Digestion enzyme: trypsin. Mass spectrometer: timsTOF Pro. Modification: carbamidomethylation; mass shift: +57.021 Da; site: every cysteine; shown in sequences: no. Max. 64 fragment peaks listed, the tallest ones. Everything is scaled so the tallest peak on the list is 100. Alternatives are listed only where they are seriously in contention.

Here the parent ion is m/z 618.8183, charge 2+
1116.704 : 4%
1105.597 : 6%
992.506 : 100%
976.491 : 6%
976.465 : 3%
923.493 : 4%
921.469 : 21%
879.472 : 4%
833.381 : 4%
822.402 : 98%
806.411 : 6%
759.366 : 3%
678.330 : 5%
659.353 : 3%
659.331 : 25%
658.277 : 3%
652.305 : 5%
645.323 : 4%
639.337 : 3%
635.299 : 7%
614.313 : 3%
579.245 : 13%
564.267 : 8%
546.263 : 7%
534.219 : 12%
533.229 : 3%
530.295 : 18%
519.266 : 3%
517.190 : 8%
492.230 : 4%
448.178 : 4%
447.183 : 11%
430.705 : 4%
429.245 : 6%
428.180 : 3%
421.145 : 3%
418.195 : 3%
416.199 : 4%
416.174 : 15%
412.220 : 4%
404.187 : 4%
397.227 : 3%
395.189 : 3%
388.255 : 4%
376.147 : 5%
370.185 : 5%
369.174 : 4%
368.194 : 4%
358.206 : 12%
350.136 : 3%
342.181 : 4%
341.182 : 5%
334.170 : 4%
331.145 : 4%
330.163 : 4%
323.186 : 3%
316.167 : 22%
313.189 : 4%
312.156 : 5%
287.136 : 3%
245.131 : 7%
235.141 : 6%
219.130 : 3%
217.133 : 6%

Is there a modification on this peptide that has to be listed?
No, nothing to report.

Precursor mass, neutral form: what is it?
Evaluating 2 × (m/z − 1.00728) gives 1235.622 Da.

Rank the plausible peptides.
MIAVYETANPK
Probability: 99%

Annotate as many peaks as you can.
358.206 y3
429.245 y4
530.295 y5
659.331 y6
822.402 y7
921.469 y8
992.506 y9
1105.597 y10
245.131 b2
316.167 b3
341.182 y3-17
412.220 y4-17
397.227 b4-18
217.133 a2
287.136 int TAN
416.174 int ETAN

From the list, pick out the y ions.
y3, y4, y5, y6, y7, y8, y9 and y10.

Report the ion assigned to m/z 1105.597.
mz=1105.597; ion=y10; description=the last 10 residues (IAVYETANPK), charge 1+

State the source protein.
Cerebellin-2 (LOC123727253, A0ABM3CYA5, Salmo salar), residues 168 to 178 (not unique: other genes encoding it, 1).